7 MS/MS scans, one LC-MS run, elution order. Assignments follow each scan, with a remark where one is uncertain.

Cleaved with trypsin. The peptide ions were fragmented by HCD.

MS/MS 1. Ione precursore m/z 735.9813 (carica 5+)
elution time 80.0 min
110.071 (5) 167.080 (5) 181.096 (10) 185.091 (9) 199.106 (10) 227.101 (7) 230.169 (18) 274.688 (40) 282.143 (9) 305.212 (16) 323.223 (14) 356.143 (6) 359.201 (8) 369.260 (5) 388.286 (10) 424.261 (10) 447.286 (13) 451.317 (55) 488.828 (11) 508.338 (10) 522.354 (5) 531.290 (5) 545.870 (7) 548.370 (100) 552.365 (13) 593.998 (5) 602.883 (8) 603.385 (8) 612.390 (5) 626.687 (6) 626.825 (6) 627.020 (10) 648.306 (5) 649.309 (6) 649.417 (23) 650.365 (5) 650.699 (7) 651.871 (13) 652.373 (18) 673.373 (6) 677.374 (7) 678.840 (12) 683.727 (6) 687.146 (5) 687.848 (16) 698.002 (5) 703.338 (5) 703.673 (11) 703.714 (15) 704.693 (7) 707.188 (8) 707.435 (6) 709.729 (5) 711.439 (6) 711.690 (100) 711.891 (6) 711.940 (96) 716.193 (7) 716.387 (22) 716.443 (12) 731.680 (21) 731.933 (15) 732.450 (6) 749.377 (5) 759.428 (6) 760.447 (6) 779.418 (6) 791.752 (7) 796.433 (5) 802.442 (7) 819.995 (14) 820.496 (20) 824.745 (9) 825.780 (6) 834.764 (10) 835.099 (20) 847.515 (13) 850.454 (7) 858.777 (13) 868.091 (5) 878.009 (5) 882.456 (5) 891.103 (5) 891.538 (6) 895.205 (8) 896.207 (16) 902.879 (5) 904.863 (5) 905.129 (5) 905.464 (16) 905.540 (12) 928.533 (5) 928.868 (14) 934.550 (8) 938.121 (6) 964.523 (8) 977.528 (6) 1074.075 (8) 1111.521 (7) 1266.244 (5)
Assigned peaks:
274.688: y(2)++
305.212: cleaved tag
356.143: internal EPE
369.260: b(1)++
424.261: y(5)++
447.286: b(3)-H3PO4++
451.317: y(1)
548.370: y(2)
626.687: b(8)+++
627.020: b(8)+++ isotope
649.417: y(3)
650.365: b(9)+++
650.699: b(9)+++ isotope
716.387: y(11)++
732.450: y(4)-H2O
847.515: y(5)
891.103: b(15)+++
934.550: y(6)
1074.075: b(11)-H3PO4++
What it could be:
1. (+304.21)-K(+304.21)SS(+79.97)PK(+304.21)EEVAS(+79.97)EPEEAASPTTPK(+304.21) | leaning, 70%
2. (+304.21)-K(+304.21)S(+79.97)S(+79.97)PK(+304.21)EEVASEPEEAASPTTPK(+304.21) | doubtful, 15%
3. (+304.21)-K(+304.21)S(+79.97)SPK(+304.21)EEVAS(+79.97)EPEEAASPTTPK(+304.21) | doubtful, 5%
Positional isomers that this scan does not fully resolve.
Measured neutral mass: 3674.870 Da

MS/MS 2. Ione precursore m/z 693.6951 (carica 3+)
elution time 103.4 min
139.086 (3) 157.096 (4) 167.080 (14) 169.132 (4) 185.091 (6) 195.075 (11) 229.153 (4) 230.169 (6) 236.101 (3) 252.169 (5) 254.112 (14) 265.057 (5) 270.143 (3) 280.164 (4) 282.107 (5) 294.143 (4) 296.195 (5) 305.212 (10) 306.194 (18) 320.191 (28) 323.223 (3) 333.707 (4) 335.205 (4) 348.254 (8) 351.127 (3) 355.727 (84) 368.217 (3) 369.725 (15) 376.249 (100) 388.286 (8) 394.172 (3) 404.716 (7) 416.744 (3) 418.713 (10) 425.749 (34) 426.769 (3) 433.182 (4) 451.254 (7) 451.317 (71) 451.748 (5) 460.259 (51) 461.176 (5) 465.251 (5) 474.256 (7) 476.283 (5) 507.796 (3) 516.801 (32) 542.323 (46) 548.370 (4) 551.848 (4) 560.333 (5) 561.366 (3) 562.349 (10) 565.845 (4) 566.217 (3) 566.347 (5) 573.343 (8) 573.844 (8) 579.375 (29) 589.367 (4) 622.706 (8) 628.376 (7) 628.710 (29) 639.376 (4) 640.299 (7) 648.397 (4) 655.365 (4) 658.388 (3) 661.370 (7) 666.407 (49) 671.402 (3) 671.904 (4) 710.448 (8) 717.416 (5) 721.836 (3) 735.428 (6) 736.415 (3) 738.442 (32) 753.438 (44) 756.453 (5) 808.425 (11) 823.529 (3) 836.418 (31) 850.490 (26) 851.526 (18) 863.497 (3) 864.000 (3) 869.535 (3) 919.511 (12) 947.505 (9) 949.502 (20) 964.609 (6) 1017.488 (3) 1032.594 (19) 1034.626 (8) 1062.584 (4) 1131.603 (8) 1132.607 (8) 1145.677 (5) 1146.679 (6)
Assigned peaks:
157.096: internal PS-CO
167.080: internal PS-H2O
185.091: internal PS
265.057: internal PS(+79.97)
305.212: cleaved tag
333.707: y(3)++
348.254: a(1)
368.217: y(4)-H2O++
376.249: b(1)
394.172: internal LLS(+79.97)
416.744: y(5)-H2O++
425.749: y(5)++
451.317: y(1)
460.259: y(6)-H3PO4++
461.176: internal PS(+79.97)PV
516.801: y(7)-H3PO4++
542.323: b(3)-H3PO4
561.366: y(2)-H2O
562.349: y(2)-NH3
573.343: y(8)-H3PO4++
573.844: y(8)-H3PO4++ isotope
579.375: y(2)
639.376: b(4)-H3PO4
640.299: b(3)
648.397: y(3)-H2O
666.407: y(3)
671.402: y(10)-H3PO4++
671.904: y(10)-H3PO4++ isotope
735.428: y(4)-H2O
736.415: y(4)-NH3
738.442: b(5)-H3PO4
753.438: y(4)
808.425: a(5)
836.418: b(5)
850.490: y(5)
851.526: b(6)-H3PO4
919.511: y(6)-H3PO4
949.502: b(6)
964.609: b(7)-H3PO4
1017.488: y(6)
1032.594: y(7)-H3PO4
1062.584: b(7)
1131.603: b(8)-H3PO4
1132.607: b(8)-H3PO4 isotope
1145.677: y(8)-H3PO4
1146.679: y(8)-H3PO4 isotope
What it could be:
1. (+304.21)-APS(+79.97)PVLLS(+79.97)PSSQK(+304.21) | confident, 99%
Monoisotopic mass: 2078.0711 Da
Share of listed intensity explained: 65%
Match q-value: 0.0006
Measured neutral mass: 2078.063 Da
Residues whose order the peaks leave open: P2-S3, P4-V5

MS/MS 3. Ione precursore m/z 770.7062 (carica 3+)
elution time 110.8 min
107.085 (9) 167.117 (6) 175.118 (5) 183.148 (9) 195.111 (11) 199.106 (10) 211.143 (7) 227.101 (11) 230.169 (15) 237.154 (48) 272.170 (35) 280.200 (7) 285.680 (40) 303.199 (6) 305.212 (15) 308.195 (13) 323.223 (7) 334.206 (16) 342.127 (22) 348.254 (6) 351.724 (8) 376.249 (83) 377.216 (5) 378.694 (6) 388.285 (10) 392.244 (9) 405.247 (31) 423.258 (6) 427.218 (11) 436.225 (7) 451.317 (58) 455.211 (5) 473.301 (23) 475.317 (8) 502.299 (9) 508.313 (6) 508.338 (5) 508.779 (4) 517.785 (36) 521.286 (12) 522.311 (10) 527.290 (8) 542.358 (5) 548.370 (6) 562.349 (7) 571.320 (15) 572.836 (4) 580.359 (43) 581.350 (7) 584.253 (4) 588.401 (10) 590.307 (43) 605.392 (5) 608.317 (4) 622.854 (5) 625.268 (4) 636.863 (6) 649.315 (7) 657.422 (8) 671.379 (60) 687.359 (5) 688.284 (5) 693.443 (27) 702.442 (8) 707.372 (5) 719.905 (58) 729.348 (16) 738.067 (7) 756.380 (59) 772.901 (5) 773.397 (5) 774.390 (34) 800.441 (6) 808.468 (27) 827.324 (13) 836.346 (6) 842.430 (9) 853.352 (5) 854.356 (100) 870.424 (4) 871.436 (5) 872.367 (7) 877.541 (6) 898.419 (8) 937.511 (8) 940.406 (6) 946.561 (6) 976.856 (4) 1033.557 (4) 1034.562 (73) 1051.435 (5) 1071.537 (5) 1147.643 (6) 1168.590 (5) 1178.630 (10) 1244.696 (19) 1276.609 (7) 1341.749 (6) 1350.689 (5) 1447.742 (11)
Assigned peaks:
175.118: y(1)
272.170: y(2)
305.212: cleaved tag
348.254: a(1)
376.249: b(1)
473.301: b(2)
527.290: y(5)-H3PO4
542.358: a(3)
625.268: y(5)
729.348: y(7)-H3PO4
827.324: y(7)
842.430: y(8)-H3PO4
870.424: y(16)-H3PO4++
877.541: b(6)
940.406: y(8)
946.561: b(7)-H3PO4
1051.435: y(9)-NH3
1071.537: y(10)-H3PO4
1168.590: y(11)-H3PO4
What it could be:
1. (+304.21)-APPPPIS(+79.97)PTQLSDVSS(+79.97)PR | fairly confident, 85%
2. (+304.21)-APPPPIS(+79.97)PTQLSDVS(+79.97)SPR | doubtful, 15%
Positional isomers that this scan does not fully resolve.
Monoisotopic mass: 2309.1030 Da
Share of listed intensity explained: 17%
Measured neutral mass: 2309.097 Da
Residues whose order the peaks leave open: P3-I6, S7-Q10, S12-D13, V14-S16

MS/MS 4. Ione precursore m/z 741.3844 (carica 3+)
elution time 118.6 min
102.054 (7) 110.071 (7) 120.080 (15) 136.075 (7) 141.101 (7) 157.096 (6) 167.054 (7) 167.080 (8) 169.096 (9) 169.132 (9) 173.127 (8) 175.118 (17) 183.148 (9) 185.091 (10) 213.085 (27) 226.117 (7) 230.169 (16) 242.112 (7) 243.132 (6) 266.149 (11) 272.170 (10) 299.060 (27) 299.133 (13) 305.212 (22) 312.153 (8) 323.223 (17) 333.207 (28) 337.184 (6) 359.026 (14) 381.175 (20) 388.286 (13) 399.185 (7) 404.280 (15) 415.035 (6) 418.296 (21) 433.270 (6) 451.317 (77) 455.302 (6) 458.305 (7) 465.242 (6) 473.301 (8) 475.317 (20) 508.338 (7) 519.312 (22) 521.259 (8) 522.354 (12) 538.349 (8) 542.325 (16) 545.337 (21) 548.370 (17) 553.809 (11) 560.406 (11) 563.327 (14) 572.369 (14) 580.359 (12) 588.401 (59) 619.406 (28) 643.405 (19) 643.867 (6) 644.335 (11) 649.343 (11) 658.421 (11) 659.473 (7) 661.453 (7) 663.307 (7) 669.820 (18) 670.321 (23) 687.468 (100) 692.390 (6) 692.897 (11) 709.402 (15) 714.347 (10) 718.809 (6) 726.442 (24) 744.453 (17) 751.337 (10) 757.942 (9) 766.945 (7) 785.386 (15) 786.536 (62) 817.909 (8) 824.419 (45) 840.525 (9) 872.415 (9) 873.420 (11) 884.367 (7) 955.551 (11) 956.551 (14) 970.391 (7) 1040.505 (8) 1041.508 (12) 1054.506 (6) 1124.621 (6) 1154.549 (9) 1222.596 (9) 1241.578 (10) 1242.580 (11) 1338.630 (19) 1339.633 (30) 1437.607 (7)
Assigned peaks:
175.118: y(1)
226.117: internal GPA
242.112: internal PSG
299.133: internal PSGG
305.212: cleaved tag
418.296: b(1)
475.317: b(2)
560.406: a(3)
588.401: b(3)
659.473: a(4)
669.820: y(14)-H3PO4++
670.321: y(14)-H3PO4++ isotope
687.468: b(4)
714.347: y(6)-H3PO4
718.809: y(14)++
785.386: y(7)-H3PO4
786.536: b(5)
872.415: y(8)-H3PO4
970.391: y(8)
1040.505: y(10)-H3PO4
1154.549: y(12)-H3PO4
1241.578: y(13)-H3PO4
1242.580: y(13)-H3PO4 isotope
1338.630: y(14)-H3PO4
1339.633: y(14)-H3PO4 isotope
What it could be:
1. (+304.21)-LGLVVPSGGPASANQS(+79.97)IDR | fairly confident, 90%
Monoisotopic mass: 2221.1429 Da
Share of listed intensity explained: 35%
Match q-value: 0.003
Measured neutral mass: 2221.131 Da
Residues whose order the peaks leave open: P6-A11, S12-D18

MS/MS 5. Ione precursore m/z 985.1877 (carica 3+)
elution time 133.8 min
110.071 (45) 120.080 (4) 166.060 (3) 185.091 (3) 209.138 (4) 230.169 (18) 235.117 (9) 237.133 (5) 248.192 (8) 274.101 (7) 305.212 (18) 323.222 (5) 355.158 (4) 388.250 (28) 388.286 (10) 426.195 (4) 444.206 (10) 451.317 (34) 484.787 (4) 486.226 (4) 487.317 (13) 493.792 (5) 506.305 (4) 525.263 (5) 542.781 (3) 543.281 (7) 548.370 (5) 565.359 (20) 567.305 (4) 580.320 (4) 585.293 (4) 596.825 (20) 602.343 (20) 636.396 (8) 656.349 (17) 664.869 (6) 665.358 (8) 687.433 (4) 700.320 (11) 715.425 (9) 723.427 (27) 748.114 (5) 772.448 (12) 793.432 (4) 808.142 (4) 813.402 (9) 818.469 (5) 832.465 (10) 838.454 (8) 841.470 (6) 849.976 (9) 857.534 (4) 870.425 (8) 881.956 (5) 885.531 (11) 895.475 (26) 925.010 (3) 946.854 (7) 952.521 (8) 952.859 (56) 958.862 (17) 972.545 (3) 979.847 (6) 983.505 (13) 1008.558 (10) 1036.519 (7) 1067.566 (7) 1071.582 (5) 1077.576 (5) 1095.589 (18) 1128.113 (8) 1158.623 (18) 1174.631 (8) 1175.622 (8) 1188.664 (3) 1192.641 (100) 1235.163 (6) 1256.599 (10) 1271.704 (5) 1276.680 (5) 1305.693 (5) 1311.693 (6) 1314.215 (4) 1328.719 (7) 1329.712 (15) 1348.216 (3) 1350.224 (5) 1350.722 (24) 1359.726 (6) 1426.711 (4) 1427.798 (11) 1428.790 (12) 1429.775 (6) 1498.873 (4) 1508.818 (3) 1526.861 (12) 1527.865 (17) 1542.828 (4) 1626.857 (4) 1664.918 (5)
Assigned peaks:
110.071: imm. H
185.091: internal PS
209.138: internal VH-CO
235.117: internal HP
237.133: internal VH
274.101: internal TGD
305.212: cleaved tag
451.317: y(1)
486.226: b(1)
487.317: b(2)-H3PO4
565.359: y(2)
585.293: b(2)
596.825: y(9)++
602.343: b(3)-H3PO4
636.396: y(3)
656.349: y(10)-H2O++
665.358: y(10)++
700.320: b(3)
715.425: b(4)-H3PO4
723.427: y(4)
772.448: b(5)-H3PO4
813.402: b(4)
832.465: b(14)-H3PO4++
838.454: y(5)
870.425: b(5)
885.531: b(6)-H3PO4
895.475: y(6)
952.521: prec-H3PO4+++
983.505: b(6)
1008.558: y(7)
1077.576: y(8)-H2O
1095.589: y(8)
1158.623: b(9)-H3PO4
1174.631: y(9)-H2O
1175.622: y(9)-NH3
1192.641: y(9)
1256.599: b(9)
1271.704: b(10)-H3PO4
1311.693: y(10)-H2O
1328.719: b(11)-H3PO4
1329.712: y(10)
1426.711: b(11)
1427.798: b(12)-H3PO4
1428.790: b(12)-H3PO4 isotope
1526.861: b(13)-H3PO4
1527.865: b(13)-H3PO4 isotope
What it could be:
1. (+304.21)-T(+79.97)VDLGLTGDLGVVHPSLGDSANK(+304.21) | confident, 99%
Monoisotopic mass: 2952.5455 Da
Share of listed intensity explained: 62%
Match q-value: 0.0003
Measured neutral mass: 2952.541 Da
Residues whose order the peaks leave open: T7-D9, L10-G11

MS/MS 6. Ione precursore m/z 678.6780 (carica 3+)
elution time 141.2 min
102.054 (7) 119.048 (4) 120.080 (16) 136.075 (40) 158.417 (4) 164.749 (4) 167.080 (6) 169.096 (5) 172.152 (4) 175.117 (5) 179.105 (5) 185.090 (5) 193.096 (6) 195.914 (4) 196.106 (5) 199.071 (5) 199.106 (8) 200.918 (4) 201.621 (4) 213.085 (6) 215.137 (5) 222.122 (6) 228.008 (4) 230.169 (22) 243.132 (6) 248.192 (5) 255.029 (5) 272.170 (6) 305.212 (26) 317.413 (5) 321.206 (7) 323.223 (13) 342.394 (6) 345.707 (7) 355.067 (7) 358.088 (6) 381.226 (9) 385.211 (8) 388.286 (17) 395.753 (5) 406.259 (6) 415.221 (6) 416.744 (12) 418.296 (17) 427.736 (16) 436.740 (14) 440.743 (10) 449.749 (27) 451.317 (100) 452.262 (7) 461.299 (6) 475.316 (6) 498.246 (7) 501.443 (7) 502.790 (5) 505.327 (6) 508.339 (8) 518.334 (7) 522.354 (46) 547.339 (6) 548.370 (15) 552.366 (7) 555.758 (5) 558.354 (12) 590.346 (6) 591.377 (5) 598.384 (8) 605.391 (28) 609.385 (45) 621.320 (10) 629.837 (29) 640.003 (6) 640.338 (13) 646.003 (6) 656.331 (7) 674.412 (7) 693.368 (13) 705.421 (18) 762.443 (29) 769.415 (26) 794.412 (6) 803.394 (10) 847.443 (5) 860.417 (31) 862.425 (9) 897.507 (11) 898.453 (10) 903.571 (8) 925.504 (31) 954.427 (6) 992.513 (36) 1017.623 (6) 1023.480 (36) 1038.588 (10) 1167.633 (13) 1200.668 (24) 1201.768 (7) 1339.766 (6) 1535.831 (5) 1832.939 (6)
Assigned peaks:
102.054: imm. E
120.080: imm. F
136.075: imm. Y
215.137: internal LE-CO
243.132: internal LE
305.212: cleaved tag
385.211: y(4)++
418.296: b(1)
451.317: y(1)
505.327: y(2)-NH3
522.354: y(2)
558.354: b(3)-H3PO4
591.377: y(3)-H2O
609.385: y(3)
656.331: b(3)
705.421: b(4)-H3PO4
762.443: b(5)-H3PO4
769.415: y(4)
803.394: b(4)
860.417: b(5)
898.453: y(5)
925.504: b(6)-H3PO4
1023.480: b(6)
1038.588: b(7)-H3PO4
1167.633: b(8)-H3PO4
What it could be:
1. (+304.21)-IS(+79.97)AFGYLEC(+57.02)SAK(+304.21) | fairly confident, 90%
Monoisotopic mass: 2033.0190 Da
Share of listed intensity explained: 46%
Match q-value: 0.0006
Measured neutral mass: 2033.012 Da
Residues whose order the peaks leave open: S2-A3

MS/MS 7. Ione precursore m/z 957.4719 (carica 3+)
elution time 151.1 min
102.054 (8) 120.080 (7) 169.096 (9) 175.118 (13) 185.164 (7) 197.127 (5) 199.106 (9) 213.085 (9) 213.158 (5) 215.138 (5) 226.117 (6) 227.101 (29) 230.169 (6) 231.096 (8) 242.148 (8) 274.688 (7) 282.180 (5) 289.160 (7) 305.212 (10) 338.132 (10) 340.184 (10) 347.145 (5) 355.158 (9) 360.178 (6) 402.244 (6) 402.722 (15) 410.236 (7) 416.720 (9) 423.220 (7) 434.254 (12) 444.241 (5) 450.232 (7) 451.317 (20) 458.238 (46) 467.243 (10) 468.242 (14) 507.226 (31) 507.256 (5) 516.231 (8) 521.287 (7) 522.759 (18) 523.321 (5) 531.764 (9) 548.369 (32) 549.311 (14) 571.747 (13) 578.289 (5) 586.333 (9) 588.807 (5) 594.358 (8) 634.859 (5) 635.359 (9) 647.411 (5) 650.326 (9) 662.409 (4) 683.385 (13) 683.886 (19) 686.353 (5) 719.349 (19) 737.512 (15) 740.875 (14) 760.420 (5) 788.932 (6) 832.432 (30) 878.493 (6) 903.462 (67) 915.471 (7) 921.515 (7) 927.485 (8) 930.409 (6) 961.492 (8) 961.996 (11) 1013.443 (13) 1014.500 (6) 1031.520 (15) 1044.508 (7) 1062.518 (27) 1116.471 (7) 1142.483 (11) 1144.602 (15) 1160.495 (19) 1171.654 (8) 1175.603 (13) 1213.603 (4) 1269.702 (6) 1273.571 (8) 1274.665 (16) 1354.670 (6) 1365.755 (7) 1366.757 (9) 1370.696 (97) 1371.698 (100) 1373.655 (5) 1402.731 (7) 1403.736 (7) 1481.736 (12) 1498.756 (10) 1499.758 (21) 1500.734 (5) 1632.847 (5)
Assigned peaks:
102.054: imm. E
120.080: imm. F
175.118: y(1)
289.160: y(2)
305.212: cleaved tag
340.184: internal PEI
355.158: internal QPE
402.244: y(3)
434.254: b(1)
468.242: internal QPEI
507.256: y(8)-H2O++
521.287: b(2)
549.311: y(4)
650.326: b(3)
719.349: b(4)-H3PO4
740.875: y(12)-H2O++
832.432: b(5)-H3PO4
903.462: y(7)
930.409: b(5)
961.996: y(16)-H2O++
1013.443: b(6)-H2O
1014.500: y(8)-NH3
1031.520: y(8)
1062.518: b(7)-H3PO4
1142.483: b(7)-H2O
1144.602: y(9)
1160.495: b(7)
1175.603: b(8)-H3PO4
1273.571: b(8)
1274.665: b(9)-H3PO4
1370.696: y(11)
1371.698: y(11) isotope
1402.731: b(10)-H3PO4
1403.736: b(10)-H3PO4 isotope
1481.736: y(12)-NH3
1498.756: y(12)
What it could be:
1. (+304.21)-ESES(+79.97)LTELVQPEIQPQEFLNR | confident, 98%
Monoisotopic mass: 2869.4071 Da
Share of listed intensity explained: 51%
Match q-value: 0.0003
Measured neutral mass: 2869.394 Da
Residues whose order the peaks leave open: S4-L5, T6-E7, P11-E12, P15-E17